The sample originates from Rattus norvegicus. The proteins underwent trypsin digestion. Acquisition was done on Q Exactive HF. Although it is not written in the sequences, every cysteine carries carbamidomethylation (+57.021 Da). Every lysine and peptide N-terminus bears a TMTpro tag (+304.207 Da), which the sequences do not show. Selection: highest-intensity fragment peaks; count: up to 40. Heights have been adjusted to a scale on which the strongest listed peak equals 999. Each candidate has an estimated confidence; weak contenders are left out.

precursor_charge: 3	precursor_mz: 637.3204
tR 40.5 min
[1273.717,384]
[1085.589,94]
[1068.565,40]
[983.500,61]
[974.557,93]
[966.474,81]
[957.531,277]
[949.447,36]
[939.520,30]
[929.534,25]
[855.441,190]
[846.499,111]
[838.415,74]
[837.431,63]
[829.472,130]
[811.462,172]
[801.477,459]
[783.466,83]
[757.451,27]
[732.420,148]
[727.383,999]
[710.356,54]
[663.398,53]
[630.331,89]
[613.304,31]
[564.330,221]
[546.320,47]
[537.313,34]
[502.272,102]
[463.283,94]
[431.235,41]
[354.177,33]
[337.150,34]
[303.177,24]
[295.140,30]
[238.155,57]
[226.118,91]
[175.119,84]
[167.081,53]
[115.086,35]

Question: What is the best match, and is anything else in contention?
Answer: SATVS[+79.9663]PQQPQAQQR (99%)

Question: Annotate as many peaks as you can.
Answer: 175.119: y1; 303.177: y2; 431.235: y3; 502.272: y4; 630.331: y5; 727.383: y6; 855.441: y7; 983.500: y8; 463.283: b2; 564.330: b3; 663.398: b4; 613.304: y5-NH3; 710.356: y6-NH3; 838.415: y7-NH3; 966.474: y8-NH3; 546.320: b3-H2O; 732.420: b5-H3PO4; 829.472: b6-H3PO4; 957.531: b7-H3PO4; 1085.589: b8-H3PO4; 226.118: int. PQ; 354.177: int. PQQ

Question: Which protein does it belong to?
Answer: RCG57450 (rCG_57450, A6JH59), residues 599 to 612 (other genes whose proteins hold it: 1).